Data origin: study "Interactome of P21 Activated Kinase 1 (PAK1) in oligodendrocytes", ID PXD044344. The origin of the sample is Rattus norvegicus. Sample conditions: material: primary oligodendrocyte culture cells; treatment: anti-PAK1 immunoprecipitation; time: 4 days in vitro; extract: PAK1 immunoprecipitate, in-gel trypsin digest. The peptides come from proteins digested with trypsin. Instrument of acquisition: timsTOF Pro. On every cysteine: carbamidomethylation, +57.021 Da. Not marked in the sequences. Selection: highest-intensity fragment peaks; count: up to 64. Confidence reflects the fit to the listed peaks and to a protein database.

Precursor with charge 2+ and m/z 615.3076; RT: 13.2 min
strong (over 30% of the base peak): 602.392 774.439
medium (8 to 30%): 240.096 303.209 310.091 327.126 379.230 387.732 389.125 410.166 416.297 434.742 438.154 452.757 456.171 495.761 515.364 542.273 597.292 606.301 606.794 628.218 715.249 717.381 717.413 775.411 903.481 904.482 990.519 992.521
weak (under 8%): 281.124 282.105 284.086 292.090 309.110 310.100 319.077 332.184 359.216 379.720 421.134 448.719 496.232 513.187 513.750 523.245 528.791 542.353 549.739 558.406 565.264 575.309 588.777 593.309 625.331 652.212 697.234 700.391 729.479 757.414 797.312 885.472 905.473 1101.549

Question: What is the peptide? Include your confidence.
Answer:
1. [Gln->pyro-Glu]-QQSEGDSVIKR (prob. 0.99)

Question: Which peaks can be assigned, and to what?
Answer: 774.439 [y7], 602.392 [y5], 495.761 [y9²⁺], 416.297 [y3], 240.096 [b2], 606.301 [precursor-H2O²⁺], 456.171 [b4], 327.126 [b3], 606.794 [precursor-NH3²⁺], 717.413 [y6], 715.249 [b7], 990.519 [y9], 628.218 [b6], 515.364 [y4], 903.481 [y8], 303.209 [y2], 438.154 [b4-H2O], 387.732 [y7²⁺], 310.100 [b3-NH3], 757.414 [y7-NH3], 885.472 [y8-H2O], 513.187 [b5], 697.234 [b7-H2O], 700.391 [y6-NH3], 359.216 [y6²⁺], 1101.549 [y10-NH3]

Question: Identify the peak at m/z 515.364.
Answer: What appears at m/z 515.364 is y4, namely the last 4 residues (VIKR), charge 1+.